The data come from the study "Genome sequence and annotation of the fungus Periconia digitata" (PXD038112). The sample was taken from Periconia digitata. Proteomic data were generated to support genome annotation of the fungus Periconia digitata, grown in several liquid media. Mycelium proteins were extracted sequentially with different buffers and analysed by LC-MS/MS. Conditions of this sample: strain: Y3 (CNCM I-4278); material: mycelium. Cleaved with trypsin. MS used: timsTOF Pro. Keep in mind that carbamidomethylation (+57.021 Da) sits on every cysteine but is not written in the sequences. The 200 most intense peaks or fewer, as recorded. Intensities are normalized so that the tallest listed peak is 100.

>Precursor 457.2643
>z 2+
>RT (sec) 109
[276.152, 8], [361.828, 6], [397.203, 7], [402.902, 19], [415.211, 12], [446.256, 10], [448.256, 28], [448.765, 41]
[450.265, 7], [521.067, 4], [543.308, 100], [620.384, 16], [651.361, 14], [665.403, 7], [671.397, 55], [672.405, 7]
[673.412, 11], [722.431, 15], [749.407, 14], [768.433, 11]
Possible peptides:
#1 ELKPVAEK	good
Modifications: none
Formula: C41H72N10O13
Monoisotopic mass: 912.5280 Da
Precursor mass error: -15.3 ppm
Intensity explained: 66%
Cleavages seen: 4 of 7
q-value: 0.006
Protein match: Protein disulfide-isomerase (PDIGIT_LOCUS11602, A0A9W4UND8)
Protein positions: 262-269
Protein's organism: Periconia digitata
Peaks accounted for: y5 at 543.308, y6 at 671.397, p-17^2 at 448.765, b6-18 at 620.384, b7-18 at 749.407, y4 at 446.256, y2 at 276.152, b4-18 at 450.265, y6 13C at 672.405